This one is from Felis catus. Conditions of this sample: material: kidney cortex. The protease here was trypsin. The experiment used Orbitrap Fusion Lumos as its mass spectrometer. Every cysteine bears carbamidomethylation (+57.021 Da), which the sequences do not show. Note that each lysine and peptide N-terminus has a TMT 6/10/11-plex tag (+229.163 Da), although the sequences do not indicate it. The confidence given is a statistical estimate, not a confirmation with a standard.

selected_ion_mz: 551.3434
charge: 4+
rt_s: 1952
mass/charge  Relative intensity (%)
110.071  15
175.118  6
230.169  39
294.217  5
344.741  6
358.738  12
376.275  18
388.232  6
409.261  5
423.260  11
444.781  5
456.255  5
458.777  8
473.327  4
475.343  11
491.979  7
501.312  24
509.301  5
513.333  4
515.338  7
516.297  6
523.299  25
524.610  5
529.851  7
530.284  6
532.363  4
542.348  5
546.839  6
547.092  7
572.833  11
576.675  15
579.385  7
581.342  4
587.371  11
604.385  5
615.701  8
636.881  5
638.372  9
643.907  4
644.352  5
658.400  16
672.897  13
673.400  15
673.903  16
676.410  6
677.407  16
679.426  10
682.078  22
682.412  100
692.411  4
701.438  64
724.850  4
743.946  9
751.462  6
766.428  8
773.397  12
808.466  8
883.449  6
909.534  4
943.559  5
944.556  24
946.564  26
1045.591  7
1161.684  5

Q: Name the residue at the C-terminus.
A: Lysine (K).

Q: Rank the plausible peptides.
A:
1) KEEAEVKPEVK: high, 99%

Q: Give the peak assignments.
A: 376.275 [y1 +K]; 475.343 [y2 +V]; 604.385 [y3 +E]; 701.438 [y4 +P]; 529.851 [y5(2+) +K]; 579.385 [y6(2+) +V]; 643.907 [y7(2+) +E]; 679.426 [y8(2+) +A]; 743.946 [y9(2+) +E]; 808.466 [y10(2+) +E]; 294.217 [b1(2+) +K]; 358.738 [b2(2+) +E]; 423.260 [b3(2+) +E]; 458.777 [b4(2+) +A]; 1045.591 [b5 +E]; 523.299 [b5(2+)]; 572.833 [b6(2+) +V]; 751.462 [b7(2+) +K]; 501.312 [b7(3+)]; 576.675 [b9(3+) +PE]; 546.839 [parent-H2O(4+)]; 230.169 [whole tag]; 547.092 [parent-H2O(4+) iso1]